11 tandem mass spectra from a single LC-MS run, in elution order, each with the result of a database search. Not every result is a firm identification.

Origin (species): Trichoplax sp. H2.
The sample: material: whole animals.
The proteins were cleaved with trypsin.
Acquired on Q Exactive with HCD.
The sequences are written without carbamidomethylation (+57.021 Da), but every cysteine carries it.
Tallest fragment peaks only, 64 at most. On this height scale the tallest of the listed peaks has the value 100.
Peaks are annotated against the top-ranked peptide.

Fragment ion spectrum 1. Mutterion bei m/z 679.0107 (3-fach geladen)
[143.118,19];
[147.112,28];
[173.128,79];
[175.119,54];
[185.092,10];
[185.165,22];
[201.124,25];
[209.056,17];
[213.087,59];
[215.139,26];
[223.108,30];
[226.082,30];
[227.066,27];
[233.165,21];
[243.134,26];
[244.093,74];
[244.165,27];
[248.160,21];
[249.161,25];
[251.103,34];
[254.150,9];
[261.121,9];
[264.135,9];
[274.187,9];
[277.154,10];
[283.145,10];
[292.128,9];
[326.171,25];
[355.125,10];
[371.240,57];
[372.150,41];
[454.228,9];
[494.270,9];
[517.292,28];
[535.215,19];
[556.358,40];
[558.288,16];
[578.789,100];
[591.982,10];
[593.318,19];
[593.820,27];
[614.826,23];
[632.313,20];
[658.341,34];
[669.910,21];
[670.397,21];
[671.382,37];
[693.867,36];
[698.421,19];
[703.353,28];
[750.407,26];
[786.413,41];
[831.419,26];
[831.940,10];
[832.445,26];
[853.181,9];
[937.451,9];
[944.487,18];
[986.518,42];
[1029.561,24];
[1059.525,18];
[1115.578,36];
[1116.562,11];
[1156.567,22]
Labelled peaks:
y1 +R: 175.119
y2 +V: 274.187
y3 +P: 371.240
y5 +GK: 556.358
y6 +N[Deamidated]: 671.382
y7 +D: 786.413
y9 +SL: 986.518
y10 +E: 1115.578
y10²⁺: 558.288
y11²⁺ +L: 614.826
y12²⁺ +S: 658.341
y13²⁺ +A: 693.867
y14²⁺ +L: 750.407
y15²⁺ +Y: 831.940
b2 +DQ: 244.093
b3 +Q: 372.150
b4 +Y: 535.215
b2-H2O: 226.082
b2-NH3: 227.066
b3-NH3: 355.125
y15²⁺+i: 832.445
Interpretation: DQQYLASLESLDN[Deamidated]GKPVR at M+1 (prob. 90%)
Chemical formula: C87H140N24O32 | Theoretical neutral mass: 2033.0065 Da

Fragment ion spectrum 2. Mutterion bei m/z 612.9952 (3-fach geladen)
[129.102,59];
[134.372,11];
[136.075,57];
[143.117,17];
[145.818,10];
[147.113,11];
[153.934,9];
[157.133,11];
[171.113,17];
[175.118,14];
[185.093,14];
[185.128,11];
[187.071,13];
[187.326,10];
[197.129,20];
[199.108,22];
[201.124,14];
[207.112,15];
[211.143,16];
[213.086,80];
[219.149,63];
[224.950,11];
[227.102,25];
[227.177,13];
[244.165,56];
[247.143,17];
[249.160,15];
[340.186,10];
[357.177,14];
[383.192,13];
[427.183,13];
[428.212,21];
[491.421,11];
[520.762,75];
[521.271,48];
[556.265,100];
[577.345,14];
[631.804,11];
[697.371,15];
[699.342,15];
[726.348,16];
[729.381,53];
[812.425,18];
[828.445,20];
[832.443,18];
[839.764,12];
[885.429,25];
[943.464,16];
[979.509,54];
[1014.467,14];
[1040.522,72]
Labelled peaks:
y1 +K: 147.113
y2 +P: 244.165
y7: 729.381
y8 +V: 828.445
y9 +D: 943.464
y10 +P: 1040.522
y10²⁺: 520.762
b2 +VA: 171.113
b4 +DA: 357.177
b5 +A: 428.212
y1-H2O: 129.102
a2: 143.117
int. ELP: 340.186
int. PDVD: 427.183
Interpretation: VADAAVIGVPDVDAGELPK at M+1 (prob. 99%)
Chemical formula: C81H134N20O28 | Theoretical neutral mass: 1834.9676 Da

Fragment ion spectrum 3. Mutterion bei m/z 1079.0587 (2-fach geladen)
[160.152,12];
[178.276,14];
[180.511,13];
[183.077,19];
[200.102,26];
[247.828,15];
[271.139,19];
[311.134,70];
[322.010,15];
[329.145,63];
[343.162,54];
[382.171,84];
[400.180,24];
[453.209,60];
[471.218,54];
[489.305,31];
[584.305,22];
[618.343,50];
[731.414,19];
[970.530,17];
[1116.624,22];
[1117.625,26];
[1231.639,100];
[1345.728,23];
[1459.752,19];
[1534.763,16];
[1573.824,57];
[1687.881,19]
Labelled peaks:
y4: 489.305
y5 +E: 618.343
y10: 1116.624
y11 +N[Deamidated]: 1231.639
y14 +DNL: 1573.824
b3 +EAQ: 329.145
b4 +A: 400.180
b5 +A: 471.218
b6 +I: 584.305
b2-H2O: 183.077
b3-H2O: 311.134
b4-H2O: 382.171
b5-H2O: 453.209
int. AQ: 200.102
int. AQA: 271.139
int. IDN: 343.162
y10+i: 1117.625
Interpretation: EAQAAIDNLN[Deamidated]GTNLLEQTIK (prob. 85%); another sequence or form (prob. 15%)
Chemical formula: C91H153N25O35 | Theoretical neutral mass: 2156.0961 Da

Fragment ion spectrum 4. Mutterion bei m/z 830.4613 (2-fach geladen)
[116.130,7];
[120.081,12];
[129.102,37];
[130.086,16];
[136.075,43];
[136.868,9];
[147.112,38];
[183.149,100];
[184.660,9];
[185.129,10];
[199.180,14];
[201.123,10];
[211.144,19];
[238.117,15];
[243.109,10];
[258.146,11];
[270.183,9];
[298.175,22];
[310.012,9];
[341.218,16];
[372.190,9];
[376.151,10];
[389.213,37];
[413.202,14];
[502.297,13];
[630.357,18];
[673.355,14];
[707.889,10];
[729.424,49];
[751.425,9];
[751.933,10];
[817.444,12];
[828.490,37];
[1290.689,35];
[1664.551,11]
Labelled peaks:
y1 +K: 147.112
y3 +NQ: 389.213
y4 +L: 502.297
y5 +Q: 630.357
y6 +V: 729.424
y7 +V: 828.490
y11: 1290.689
y1-H2O: 129.102
y1-NH3: 130.086
y2-NH3: 258.146
y3-NH3: 372.190
b3-H2O: 238.117
int. PI-CO: 183.149
int. IS: 201.123
int. PI: 211.144
int. NQ: 243.109
int. SPI: 298.175
int. VQL: 341.218
int. PISD: 413.202
int. PISDFI: 673.355
imm. F: 120.081
Interpretation: ASPISDFIVVQLNQK at M+1 (prob. 99%)
Chemical formula: C75H123N19O23 | Theoretical neutral mass: 1657.9039 Da

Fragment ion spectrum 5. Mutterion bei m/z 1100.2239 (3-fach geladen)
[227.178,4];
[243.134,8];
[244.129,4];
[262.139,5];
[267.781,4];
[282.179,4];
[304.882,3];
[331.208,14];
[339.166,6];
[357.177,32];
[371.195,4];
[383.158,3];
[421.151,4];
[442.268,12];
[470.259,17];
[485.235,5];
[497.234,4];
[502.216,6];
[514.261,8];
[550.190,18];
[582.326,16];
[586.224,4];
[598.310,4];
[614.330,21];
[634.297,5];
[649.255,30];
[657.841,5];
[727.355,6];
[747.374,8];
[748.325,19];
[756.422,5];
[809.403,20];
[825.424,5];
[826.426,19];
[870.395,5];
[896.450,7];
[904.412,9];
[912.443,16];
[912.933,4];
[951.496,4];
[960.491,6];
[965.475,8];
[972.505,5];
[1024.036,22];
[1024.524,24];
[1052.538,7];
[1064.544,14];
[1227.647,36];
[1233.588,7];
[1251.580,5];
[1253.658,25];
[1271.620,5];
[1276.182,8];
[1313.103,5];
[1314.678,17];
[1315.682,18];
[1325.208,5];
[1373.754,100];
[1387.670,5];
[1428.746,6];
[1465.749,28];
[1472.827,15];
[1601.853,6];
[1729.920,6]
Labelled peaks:
y5: 634.297
y6 +L: 747.374
y8 +NV: 960.491
y11 +PGI: 1227.647
y11²⁺: 614.330
y12 +S: 1314.678
y12²⁺: 657.841
b4: 497.234
b8: 896.450
b10 +GV: 1052.538
y12+i: 1315.682
Interpretation: LGYYTQVAGVSDNSDSVILSPGINVLNNCVK at M+2 (prob. 90%)
Chemical formula: C143H230N38O49S | Theoretical neutral mass: 3295.6395 Da

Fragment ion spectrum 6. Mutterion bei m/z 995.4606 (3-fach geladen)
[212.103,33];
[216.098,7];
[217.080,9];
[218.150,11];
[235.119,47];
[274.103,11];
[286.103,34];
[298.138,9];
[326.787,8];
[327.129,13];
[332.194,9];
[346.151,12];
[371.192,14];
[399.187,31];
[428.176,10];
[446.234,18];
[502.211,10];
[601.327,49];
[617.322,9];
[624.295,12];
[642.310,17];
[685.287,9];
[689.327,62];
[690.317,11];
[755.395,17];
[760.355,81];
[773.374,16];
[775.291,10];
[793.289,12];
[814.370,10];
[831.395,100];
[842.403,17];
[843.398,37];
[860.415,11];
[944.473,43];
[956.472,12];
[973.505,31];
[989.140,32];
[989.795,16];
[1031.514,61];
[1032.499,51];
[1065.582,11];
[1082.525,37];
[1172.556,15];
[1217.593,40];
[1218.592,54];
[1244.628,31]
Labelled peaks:
y2 +AK: 218.150
y3 +N: 332.194
y4 +N: 446.234
y6 +NE: 689.327
y7 +A: 760.355
y8 +A: 831.395
y9 +L: 944.473
y10 +S: 1031.514
y11 +W: 1217.593
b8: 860.415
b9 +I: 973.505
y8-NH3: 814.370
b8-H2O: 842.403
b8-NH3: 843.398
b9-NH3: 956.472
int. PN: 212.103
int. DT: 217.080
int. PND: 327.129
int. PNDT: 428.176
int. PNDTTI: 642.310
y11+i: 1218.592
Interpretation: AFPNDTTIISNCCSALWSLAANENNAK at M+2 (prob. 55%); AFPNDTTIISN[Deamidated]CCSALWSLAANENNAK at M+1 (prob. 30%)
Deamidation and a 13C precursor both add about 1 Da.

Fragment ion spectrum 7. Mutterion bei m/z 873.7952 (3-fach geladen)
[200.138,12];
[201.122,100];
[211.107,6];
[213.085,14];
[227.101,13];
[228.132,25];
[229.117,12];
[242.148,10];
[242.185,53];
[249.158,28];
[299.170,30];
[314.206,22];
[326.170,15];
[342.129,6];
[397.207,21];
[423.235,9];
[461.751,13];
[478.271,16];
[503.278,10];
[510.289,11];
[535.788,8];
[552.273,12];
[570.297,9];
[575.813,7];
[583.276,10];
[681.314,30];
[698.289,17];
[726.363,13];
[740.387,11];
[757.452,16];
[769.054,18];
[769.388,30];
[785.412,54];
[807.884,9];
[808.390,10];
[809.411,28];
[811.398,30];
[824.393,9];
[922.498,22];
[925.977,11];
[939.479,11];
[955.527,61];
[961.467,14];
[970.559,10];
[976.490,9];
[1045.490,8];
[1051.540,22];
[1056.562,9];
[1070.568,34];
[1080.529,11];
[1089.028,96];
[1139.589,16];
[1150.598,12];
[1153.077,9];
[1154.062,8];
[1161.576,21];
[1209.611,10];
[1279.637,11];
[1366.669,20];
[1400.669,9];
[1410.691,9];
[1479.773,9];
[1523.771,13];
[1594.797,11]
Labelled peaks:
y3 +FTR: 423.235
y4 +E: 552.273
y5 +E: 681.314
y6 +K: 809.411
y7 +L: 922.498
y7²⁺: 461.751
y8 +E: 1051.540
y9 +V: 1150.598
y9²⁺: 575.813
y10 +E: 1279.637
y11 +S: 1366.669
y12 +L: 1479.773
y12²⁺: 740.387
y13 +D: 1594.797
y18²⁺: 1089.028
y19²⁺ +K: 1153.077
y19³⁺: 769.054
y20²⁺ +I: 1209.611
b2 +TV: 201.122
b3 +I: 314.206
b10: 1139.589
b10²⁺: 570.297
y18-NH3²⁺: 1080.529
b13-NH3²⁺: 726.363
int. PE: 227.101
int. LD: 229.117
int. QL: 242.148
int. IK: 242.185
int. PED: 342.129
y19³⁺+i: 769.388
Interpretation: TVIKPEDQLDLSEVELKEEFTR at M+1 (prob. 99%)
Chemical formula: C115H188N28O41 | Theoretical neutral mass: 2617.3487 Da

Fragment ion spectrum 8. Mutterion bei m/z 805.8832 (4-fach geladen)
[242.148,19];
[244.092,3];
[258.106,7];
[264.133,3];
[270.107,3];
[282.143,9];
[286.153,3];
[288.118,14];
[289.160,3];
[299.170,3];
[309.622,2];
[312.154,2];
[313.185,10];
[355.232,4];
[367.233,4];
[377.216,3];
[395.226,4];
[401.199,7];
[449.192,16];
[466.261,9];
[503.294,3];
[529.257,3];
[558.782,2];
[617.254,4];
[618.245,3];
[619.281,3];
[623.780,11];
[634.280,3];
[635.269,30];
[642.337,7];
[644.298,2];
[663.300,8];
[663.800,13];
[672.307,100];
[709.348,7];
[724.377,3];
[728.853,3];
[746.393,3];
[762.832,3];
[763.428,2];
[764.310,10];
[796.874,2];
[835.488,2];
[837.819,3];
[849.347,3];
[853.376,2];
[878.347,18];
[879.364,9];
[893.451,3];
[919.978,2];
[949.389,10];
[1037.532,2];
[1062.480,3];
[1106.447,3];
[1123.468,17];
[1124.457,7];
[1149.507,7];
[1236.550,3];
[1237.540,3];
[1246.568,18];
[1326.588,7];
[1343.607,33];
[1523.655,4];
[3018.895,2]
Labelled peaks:
y2 +NR: 289.160
y3 +C: 449.192
y4 +W: 635.269
y5 +E: 764.310
y6 +N: 878.347
y7 +A: 949.389
y8 +L: 1062.480
y9 +S: 1149.507
y10 +P: 1246.568
y10²⁺: 623.780
y11 +P: 1343.607
y11²⁺: 672.307
y12²⁺ +L: 728.853
b3 +LAN: 299.170
b6 +N[Deamidated]GY: 634.280
b10: 1123.468
b11 +I: 1236.550
b14 +SEA: 1523.655
y4-NH3: 618.245
y4-NH3²⁺: 309.622
y11-NH3: 1326.588
y11-H2O²⁺: 663.300
y11-NH3²⁺: 663.800
b3-NH3: 282.143
b6-NH3: 617.254
b8-NH3: 849.347
b10-NH3: 1106.447
int. LQ: 242.148
int. NE: 244.092
int. QE: 258.106
int. SEA-H2O: 270.107
int. SEA: 288.118
int. ALQ: 313.185
int. LQL: 355.232
int. LPPS: 395.226
int. ISEA: 401.199
int. PPSLA: 466.261
Interpretation: LANN[Deamidated]GYTMQEISEALQLPPSLANEWCNR (prob. 95%)
Chemical formula: C138H214N38O47S2 | Theoretical neutral mass: 3219.4965 Da

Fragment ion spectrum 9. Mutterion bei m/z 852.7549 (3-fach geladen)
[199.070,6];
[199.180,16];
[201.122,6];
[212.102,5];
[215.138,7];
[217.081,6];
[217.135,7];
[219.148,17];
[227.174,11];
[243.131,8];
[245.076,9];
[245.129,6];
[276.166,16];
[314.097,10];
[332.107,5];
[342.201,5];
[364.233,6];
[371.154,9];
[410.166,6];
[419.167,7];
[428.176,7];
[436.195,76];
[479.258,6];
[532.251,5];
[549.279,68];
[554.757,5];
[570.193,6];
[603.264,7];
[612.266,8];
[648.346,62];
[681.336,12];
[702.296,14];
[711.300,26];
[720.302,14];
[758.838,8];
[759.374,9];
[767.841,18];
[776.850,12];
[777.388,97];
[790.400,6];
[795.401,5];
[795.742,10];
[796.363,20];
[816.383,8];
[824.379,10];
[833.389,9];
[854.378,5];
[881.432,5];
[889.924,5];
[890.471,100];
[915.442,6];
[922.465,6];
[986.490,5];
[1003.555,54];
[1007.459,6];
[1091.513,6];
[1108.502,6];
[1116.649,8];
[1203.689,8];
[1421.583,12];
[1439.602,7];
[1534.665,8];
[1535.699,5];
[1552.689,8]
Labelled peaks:
y2 +TR: 276.166
y3 +C: 436.195
y4 +L: 549.279
y5 +V: 648.346
y6 +E: 777.388
y7 +L: 890.471
y8 +L: 1003.555
y9 +L: 1116.649
b2 +LL: 227.174
b3 +H: 364.233
b4 +D: 479.258
b6 +AM: 681.336
b7 +D: 796.363
b10 +GPG: 1007.459
b11 +T: 1108.502
b11²⁺: 554.757
b12²⁺ +D: 612.266
b14 +ES: 1439.602
b14²⁺: 720.302
b15 +L: 1552.689
b15²⁺: 776.850
b16²⁺ +L: 833.389
b17²⁺ +L: 889.924
y3-NH3: 419.167
y4-NH3: 532.251
y6-H2O: 759.374
b12-H2O²⁺: 603.264
b14-H2O: 1421.583
b14-H2O²⁺: 711.300
b15-H2O: 1534.665
b15-H2O²⁺: 767.841
b16-H2O²⁺: 824.379
a2: 199.180
int. TD-H2O: 199.070
int. SL: 201.122
int. GPG: 212.102
int. LE-CO: 215.138
int. TD: 217.081
int. LE: 243.131
int. DE: 245.076
int. DES-H2O: 314.097
int. DES: 332.107
int. LEV: 342.201
int. PGTD: 371.154
Interpretation: LLHDAMDGPGTDESLLLEVLCTR at M+1 (prob. 99%)
Chemical formula: C108H179N29O38S2 | Theoretical neutral mass: 2554.2407 Da

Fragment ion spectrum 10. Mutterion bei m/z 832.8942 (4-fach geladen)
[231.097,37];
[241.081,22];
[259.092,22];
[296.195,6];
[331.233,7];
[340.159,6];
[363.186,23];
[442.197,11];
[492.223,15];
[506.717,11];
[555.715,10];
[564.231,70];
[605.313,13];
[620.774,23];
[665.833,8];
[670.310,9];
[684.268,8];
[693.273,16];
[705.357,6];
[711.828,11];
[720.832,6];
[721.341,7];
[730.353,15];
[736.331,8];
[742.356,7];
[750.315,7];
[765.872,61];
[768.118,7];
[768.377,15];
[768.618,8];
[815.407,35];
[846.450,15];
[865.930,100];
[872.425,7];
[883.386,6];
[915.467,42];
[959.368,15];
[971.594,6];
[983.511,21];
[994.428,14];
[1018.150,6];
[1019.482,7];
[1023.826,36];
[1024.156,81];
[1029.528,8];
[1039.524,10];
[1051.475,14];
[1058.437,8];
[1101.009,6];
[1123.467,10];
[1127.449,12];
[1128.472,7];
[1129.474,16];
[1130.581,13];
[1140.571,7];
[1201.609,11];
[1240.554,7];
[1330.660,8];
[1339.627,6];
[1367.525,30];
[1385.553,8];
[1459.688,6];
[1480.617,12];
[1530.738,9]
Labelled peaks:
y3 +SEK: 363.186
y4 +E: 492.223
y5 +I: 605.313
y7 +QI: 846.450
y8 +H: 983.511
y9 +F: 1130.581
y10 +A: 1201.609
y11 +E: 1330.660
y11²⁺: 665.833
y12 +E: 1459.688
y12²⁺: 730.353
y13 +A: 1530.738
y13²⁺: 765.872
y14²⁺ +V: 815.407
y15²⁺ +T: 865.930
y16²⁺ +V: 915.467
y18²⁺ +DL: 1029.528
y26³⁺: 1023.826
y26⁴⁺: 768.118
b2 +EE: 259.092
b7: 883.386
b7²⁺: 442.197
b8²⁺ +E: 506.717
b11 +EED: 1385.553
b11²⁺: 693.273
b2-H2O: 241.081
b6-H2O: 736.331
b8-H2O: 994.428
b9-H2O: 1123.467
b11-H2O: 1367.525
b11-H2O²⁺: 684.268
b12-H2O: 1480.617
a2: 231.097
int. PNQ: 340.159
y26³⁺+i: 1024.156
Interpretation: EEPNQREEEEDLVTVAEEAFHQIIESEK at M+1 (prob. 99%)
Chemical formula: C141H219N37O56 | Theoretical neutral mass: 3326.5426 Da

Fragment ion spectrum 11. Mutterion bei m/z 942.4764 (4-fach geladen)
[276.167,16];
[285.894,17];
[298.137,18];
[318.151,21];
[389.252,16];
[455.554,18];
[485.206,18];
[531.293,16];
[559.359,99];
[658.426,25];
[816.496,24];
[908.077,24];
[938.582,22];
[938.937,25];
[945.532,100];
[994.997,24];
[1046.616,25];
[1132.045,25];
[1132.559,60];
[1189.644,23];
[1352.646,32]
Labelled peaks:
y2 +TR: 276.167
y3 +L: 389.252
y5 +GL: 559.359
y6 +V: 658.426
y8 +SA: 816.496
y9 +E: 945.532
b3 +SMV: 318.151
Interpretation: SMVLNIKEEEDRLTSEICNIEDTVESAVGLLTR at M+3 (prob. 40%); SMVLN[Deamidated]IKEEEDRLTSEICNIEDTVESAVGLLTR at M+2 (prob. 20%); another sequence or form (prob. 40%)
Deamidation and a 13C precursor both add about 1 Da.